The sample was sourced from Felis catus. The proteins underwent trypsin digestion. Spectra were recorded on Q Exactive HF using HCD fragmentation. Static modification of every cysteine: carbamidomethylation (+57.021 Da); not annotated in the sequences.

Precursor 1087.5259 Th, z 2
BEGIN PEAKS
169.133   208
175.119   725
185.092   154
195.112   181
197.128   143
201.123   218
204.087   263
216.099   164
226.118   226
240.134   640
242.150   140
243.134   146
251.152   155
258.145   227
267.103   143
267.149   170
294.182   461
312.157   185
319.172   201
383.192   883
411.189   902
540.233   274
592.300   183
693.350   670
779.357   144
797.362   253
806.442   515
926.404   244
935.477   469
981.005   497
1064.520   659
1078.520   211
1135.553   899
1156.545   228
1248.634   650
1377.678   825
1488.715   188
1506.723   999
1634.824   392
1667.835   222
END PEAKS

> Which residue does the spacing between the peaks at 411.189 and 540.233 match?
The spacing of 129.044 matches glutamate (E), whose residue mass is 129.043.

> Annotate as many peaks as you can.
175.12 = y1 +R | 319.17 = y3 +SG | 592.30 = y6 +SSV | 693.35 = y7 +T | 806.44 = y8 +L | 935.48 = y9 +E | 1064.52 = y10 +E | 1135.55 = y11 +A | 1248.63 = y12 +L | 1377.68 = y13 +E | 1506.72 = y14 +E | 1634.82 = y15 +K | 411.19 = b4 | 540.23 = b5 +E | 797.36 = b7 +KE | 926.40 = b8 +E | 1488.72 = y14-H2O | 779.36 = b7-H2O | 383.19 = a4 | 1078.52 = p-H2O²⁺ | 240.13 = int(EK-H2O) | 243.13 = int(LE) | 258.15 = int(EK)

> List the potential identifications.
  [-17.0265]-QADLEKEELAEELTSSVSGR (prob. 99%)

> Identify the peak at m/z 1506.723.
The peak at m/z 1506.723 comes from y14, that is, the last 14 residues (EELAEELTSSVSGR), charge 1+.

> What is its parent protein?
Myosin heavy chain 11 (MYH11, A0ABI7XLU1), residues 1712 to 1731.

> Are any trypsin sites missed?
1, namely after K6.

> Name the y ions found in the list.
y1, y3, y6, y7, y8, y9, y10, y11, y12, y13, y14 and y15.